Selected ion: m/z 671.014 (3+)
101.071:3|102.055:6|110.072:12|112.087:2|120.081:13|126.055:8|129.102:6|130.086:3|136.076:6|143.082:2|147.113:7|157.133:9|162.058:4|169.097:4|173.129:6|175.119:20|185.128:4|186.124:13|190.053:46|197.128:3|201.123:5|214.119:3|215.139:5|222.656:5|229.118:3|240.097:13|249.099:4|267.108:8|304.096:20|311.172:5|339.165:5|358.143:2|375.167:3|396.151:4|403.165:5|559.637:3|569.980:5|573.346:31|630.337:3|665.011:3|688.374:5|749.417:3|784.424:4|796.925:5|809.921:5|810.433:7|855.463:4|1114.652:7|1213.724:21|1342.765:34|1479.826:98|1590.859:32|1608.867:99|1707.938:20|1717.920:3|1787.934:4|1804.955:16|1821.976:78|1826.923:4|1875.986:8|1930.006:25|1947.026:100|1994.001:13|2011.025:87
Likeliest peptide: [+42.0106]-M[+15.9949]NVEHEVSLLIDEIRR
Chance of being right: 0.99
Monoisotopic mass: 2010.0204 Da
Bond coverage: 11 of 15
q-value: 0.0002
Taxon: Danio rerio
Interpreted peaks:
- 102.06: imm E
- 110.07: imm H
- 112.09: imm R-NH3
- 162.06: a1
- 173.13: internal SL-CO
- 175.12: y1
- 186.12: internal NV-CO
- 190.05: b1
- 201.12: internal SL
- 214.12: internal NV
- 222.66: y3^2
- 229.12: internal VE
- 240.10: b2-CH4SO
- 249.10: internal EH-H2O
- 267.11: internal EH
- 304.10: b2
- 339.17: b3-CH4SO
- 375.17: a3
- 396.15: internal EHE
- 403.17: b3
- 569.98: y14^3
- 573.35: y4
- 665.01: prec-H2O^3
- 688.37: y5
- 784.42: y6-NH3
- 1114.65: y9
- 1213.72: y10
- 1342.77: y11
- 1479.83: y12
- 1590.86: y13-H2O
- 1608.87: y13
- 1707.94: y14
- 1804.96: y15-NH3
- 1821.98: y15
- 2011.03: prec

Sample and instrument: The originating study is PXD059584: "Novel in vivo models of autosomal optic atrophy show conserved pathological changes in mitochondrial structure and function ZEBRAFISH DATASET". Source organism: Danio rerio. 25 larval heads lysed in LYSE buffer with beads and sonication; iST kit (PreOmics) digestion; C18 nano-LC (Ultimate 3000 RSLCnano) on Q Exactive, HCD; MaxQuant label-free quantification. Sample conditions: material: larval heads. Proteins were subjected to digestion with trypsin. For these measurements the instrument was Q Exactive. The peak lists were processed by MaxQuant, which moves fragments of known charge to their 1+ m/z.